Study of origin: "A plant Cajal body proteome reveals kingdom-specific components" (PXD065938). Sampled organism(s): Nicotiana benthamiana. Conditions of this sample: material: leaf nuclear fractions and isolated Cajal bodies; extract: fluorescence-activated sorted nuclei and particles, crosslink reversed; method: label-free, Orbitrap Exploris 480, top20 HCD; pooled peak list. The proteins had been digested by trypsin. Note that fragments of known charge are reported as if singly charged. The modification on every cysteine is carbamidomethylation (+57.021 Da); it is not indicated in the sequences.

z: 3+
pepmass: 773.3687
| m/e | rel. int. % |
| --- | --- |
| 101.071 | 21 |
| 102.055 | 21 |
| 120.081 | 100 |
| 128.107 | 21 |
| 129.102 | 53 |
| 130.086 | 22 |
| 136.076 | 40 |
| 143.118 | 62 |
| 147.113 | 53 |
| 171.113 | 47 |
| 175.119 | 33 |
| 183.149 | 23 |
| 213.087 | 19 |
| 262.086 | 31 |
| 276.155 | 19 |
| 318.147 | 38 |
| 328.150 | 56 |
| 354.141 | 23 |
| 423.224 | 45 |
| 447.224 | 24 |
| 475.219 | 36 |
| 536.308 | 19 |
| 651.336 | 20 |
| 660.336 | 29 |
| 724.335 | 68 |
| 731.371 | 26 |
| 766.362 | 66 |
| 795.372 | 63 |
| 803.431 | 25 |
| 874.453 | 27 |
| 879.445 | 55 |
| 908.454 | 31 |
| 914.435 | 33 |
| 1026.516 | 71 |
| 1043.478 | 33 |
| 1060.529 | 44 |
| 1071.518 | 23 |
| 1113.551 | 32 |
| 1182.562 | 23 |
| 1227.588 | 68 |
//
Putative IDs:
1. (+26.02)-TKFEASLPDIM(+15.99)ESFNDLYR: unlikely
Assigned peaks:
mz,ion
102.055,imm E
120.081,imm F
136.076,imm Y
175.119,y1
803.431,b7
914.435,y7
1043.478,y8